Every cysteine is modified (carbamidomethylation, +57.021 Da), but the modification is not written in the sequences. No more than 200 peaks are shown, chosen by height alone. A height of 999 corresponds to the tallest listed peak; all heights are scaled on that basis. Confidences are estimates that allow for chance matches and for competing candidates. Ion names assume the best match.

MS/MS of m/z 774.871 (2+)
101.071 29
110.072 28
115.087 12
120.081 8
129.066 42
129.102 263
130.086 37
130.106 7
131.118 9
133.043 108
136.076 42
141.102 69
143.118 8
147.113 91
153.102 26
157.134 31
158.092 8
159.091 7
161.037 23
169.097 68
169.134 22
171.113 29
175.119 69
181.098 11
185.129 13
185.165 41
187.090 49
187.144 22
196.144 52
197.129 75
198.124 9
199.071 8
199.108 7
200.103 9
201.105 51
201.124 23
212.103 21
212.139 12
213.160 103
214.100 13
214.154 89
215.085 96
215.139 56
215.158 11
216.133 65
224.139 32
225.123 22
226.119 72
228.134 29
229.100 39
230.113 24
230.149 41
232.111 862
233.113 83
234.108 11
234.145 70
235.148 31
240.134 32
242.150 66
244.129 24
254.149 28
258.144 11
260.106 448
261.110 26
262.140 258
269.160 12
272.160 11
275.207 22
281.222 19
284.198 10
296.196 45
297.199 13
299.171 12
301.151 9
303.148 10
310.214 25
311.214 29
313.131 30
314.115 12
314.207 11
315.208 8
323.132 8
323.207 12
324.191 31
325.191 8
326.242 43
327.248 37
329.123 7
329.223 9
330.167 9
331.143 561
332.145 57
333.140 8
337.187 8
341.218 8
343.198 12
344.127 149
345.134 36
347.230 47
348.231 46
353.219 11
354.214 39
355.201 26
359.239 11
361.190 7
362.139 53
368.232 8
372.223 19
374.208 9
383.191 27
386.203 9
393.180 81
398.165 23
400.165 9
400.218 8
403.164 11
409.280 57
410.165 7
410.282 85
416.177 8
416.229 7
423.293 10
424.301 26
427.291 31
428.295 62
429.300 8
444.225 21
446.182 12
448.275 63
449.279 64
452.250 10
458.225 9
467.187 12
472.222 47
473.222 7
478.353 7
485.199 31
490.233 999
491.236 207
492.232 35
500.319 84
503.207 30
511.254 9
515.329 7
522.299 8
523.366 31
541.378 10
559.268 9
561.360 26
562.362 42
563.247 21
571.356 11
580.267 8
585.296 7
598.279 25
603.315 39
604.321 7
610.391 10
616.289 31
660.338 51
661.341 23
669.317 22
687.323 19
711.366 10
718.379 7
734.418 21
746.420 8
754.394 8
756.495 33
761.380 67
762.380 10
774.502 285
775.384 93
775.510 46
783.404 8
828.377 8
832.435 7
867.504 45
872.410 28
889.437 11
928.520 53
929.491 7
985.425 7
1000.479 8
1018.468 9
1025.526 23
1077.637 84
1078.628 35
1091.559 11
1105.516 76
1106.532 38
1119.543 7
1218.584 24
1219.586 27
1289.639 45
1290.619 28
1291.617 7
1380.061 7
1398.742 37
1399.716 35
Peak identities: y(1) at 147.113, y(2) at 262.140, y(3) at 393.180, y(4) at 490.233, y(5) at 603.315, y(6) at 660.338, y(7) at 761.380, y(8) at 889.437, y(10) at 1105.516, y(12) at 1289.639, b(2) at 260.106, b(3) at 331.143, b(4) at 444.225, y(1)-H2O at 129.102, y(1)-NH3 at 130.086, y(2)-H2O at 244.129, y(4)-H2O at 472.222, y(8)-NH3 at 872.410, y(9)-H2O at 1000.479, b(3)-H2O at 313.131, a(1) at 133.043, a(2) at 232.111, a(3) at 303.148, a(4) at 416.229, int. VA-CO at 143.118, int. AL-CO at 157.134, int. VA at 171.113, int. AL at 185.129, int. PM-CO at 201.105, int. LS at 201.124, int. QT-H2O at 212.103, int. PM at 229.100, int. QT at 230.113, int. ALS-H2O at 254.149, int. ALS at 272.160, int. VAL at 284.198, int. LSE at 330.167, int. PMD at 344.127, int. QTGI at 400.218, int. EQTG at 416.177, int. LSEQ at 458.225, immonium Q at 101.071, y(1)-H2O iso1 at 130.106, a(2) iso1 at 233.113, b(2) iso1 at 261.110, b(3) iso1 at 332.145, int. PMD iso1 at 345.134, y(4)-H2O iso1 at 473.222, y(4) iso1 at 491.236, y(5) iso1 at 604.321, y(6) iso1 at 661.341, y(7) iso1 at 762.380
Leading candidate: CVALSEQTGIPMDK
Probability: 99%
Also possible: -
Modifications: only the fixed ones
Share of listed intensity explained: 54%
Backbone bonds with an ion: 11 of 13
Precursor neutral mass: 1547.727 Da
Residues whose order the peaks leave open: C1-V2, S5-E6

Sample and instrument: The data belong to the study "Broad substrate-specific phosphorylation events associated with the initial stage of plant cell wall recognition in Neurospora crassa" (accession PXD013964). Sample: Neurospora crassa. Sample details: strain: FGSC 2489; genotype: wild type; medium: Vogel's salts, pre-grown on 2% sucrose; treatment: glucomannodextrins; dose: 2 mM; time: 2 minute. The digesting enzyme was trypsin. Analysis was carried out on Q Exactive.